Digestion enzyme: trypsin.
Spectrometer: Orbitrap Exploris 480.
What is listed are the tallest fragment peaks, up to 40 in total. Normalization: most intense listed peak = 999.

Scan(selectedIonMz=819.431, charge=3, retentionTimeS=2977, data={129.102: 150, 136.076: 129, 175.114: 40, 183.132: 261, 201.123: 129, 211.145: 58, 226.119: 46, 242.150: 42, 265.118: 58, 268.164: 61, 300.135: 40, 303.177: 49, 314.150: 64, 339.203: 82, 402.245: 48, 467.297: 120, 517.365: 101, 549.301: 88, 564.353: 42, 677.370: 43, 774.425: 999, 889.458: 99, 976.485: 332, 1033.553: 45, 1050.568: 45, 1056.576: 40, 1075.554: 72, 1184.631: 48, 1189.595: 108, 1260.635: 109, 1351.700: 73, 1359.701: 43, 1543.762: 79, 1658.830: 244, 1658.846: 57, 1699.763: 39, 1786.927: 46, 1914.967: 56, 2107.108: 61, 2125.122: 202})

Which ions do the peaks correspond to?
303.177 y3+ +AGR; 402.245 y4+ +V; 677.370 y6+ +QF; 774.425 y7+ +P; 889.458 y8+ +D; 976.485 y9+ +S; 1075.554 y10+ +V; 1189.595 y11+ +N; 1260.635 y12+ +A; 1359.701 y13+ +V; 1658.830 y15+ +PW[Oxidation]; 1786.927 y16+ +K; 1914.967 y18+ +GA; 2125.122 y20+ +PI; 201.123 b2+ +VT; 1543.762 y14-H2O+; 2107.108 y20-H2O+; 314.150 b3-H2O+; 211.145 internal-PI; 226.119 internal-PQ; 242.150 internal-IGA; 268.164 internal-PIG; 300.135 internal-PW[Oxidation]; 339.203 internal-PIGA; 467.297 internal-PIGAK; 564.353 internal-PIGAKP

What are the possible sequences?
VTMPIGAKPW[Oxidation]VANVSDPQFVAGR (confidence 0.85); or VTMPIGAKP[Oxidation]WVANVSDPQFVAGR (confidence 0.10)
The doubt is over which residue is modified.

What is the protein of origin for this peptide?
Beta-Ala-His dipeptidase (EOD39_5333, A0A444UEL7, Acipenser ruthenus), residues 378 to 400 (other genes whose proteins hold it: 1).

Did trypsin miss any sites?
None were missed.

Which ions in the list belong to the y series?
y3, y4, y6, y7, y8, y9, y10, y11, y12, y13, y15, y16, y18 and y20.